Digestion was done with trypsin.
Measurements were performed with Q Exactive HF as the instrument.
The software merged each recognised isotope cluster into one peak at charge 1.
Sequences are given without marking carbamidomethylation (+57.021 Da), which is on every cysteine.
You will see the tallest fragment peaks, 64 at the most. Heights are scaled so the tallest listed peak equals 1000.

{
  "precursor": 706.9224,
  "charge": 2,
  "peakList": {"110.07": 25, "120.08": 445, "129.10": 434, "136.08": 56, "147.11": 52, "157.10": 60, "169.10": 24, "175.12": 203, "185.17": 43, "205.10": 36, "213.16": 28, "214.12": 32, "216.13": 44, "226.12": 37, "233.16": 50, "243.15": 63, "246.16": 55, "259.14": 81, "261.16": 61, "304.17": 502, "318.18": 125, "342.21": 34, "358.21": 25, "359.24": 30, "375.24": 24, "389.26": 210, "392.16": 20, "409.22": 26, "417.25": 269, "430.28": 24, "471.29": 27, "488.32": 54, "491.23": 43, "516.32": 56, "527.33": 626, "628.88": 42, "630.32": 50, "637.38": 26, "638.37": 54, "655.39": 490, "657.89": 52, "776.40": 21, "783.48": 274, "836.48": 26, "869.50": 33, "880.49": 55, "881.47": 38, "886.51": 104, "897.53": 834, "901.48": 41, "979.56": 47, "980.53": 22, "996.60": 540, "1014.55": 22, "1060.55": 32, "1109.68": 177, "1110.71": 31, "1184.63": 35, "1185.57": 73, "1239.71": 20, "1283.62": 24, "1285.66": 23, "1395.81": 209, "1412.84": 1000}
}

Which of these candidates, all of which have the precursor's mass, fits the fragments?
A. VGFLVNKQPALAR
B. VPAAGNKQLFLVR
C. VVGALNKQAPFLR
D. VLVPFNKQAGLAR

Pick A, VGFLVNKQPALAR. Matched b and y ions stand at 16 for A, 2 for B, 1 for C and 4 for D.

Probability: 99%
Matched peaks:
175.12 y1
246.16 y2
359.24 y3
430.28 y4
527.33 y5
655.39 y6
783.48 y7
897.53 y8
996.60 y9
1109.68 y10
628.88 y11(2+)
157.10 b2
304.17 b3
417.25 b4
516.32 b5
886.51 b8
342.21 y3-NH3
638.37 y6-NH3
979.56 y9-NH3
129.10 a2
389.26 a4
488.32 a5
1412.84 prec
169.10 int PA
185.17 int LV-CO
205.10 int GF
213.16 int LV
214.12 int VN
226.12 int QP
233.16 int FL-CO
243.15 int NK
261.16 int FL
318.18 int GFL
120.08 imm F